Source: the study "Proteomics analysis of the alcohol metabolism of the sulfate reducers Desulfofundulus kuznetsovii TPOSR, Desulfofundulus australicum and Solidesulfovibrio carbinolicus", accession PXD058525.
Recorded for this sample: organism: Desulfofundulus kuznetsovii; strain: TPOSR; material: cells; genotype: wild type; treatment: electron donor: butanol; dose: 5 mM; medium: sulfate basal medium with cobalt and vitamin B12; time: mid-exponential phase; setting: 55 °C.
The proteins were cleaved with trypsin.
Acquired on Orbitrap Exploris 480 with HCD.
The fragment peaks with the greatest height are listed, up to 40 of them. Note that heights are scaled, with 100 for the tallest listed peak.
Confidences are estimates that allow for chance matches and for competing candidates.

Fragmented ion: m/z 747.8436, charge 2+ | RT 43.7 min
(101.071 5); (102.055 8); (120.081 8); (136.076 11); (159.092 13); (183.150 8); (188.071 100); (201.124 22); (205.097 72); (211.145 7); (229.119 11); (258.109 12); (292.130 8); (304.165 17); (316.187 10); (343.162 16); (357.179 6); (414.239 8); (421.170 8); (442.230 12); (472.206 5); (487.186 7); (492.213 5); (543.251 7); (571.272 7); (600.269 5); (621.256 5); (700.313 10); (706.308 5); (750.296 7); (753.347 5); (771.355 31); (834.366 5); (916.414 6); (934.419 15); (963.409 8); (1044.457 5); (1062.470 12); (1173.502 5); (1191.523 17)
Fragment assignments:
* 205.097 = y1
* 771.355 = b8
* 201.124 = a2
* 304.165 = y2
* 1191.523 = b11
* 343.162 = b4
* 934.419 = b9
* 159.092 = W immonium
* 442.230 = b5
* 258.109 = QE internal
* 1062.470 = b10
* 136.076 = Y immonium
* 229.119 = b2
* 700.313 = b7
* 421.170 = YQE internal
* 102.055 = E immonium
* 292.130 = YQ internal
* 571.272 = b6
* 543.251 = y4-18
* 916.414 = b9-18
* 357.179 = QEV internal
* 492.213 = EAYQ internal
* 753.347 = b8-18
* 101.071 = Q immonium
* 1173.502 = b11-18
* 1044.457 = b10-18
Peptide call: DLGGVEEAYQEVW (99%)
PTMs: none
Monoisotopic mass: 1493.6674 Da
Mass error: +3.5 ppm
Matched intensity: 65%
Cleavage: one end was not made by the enzyme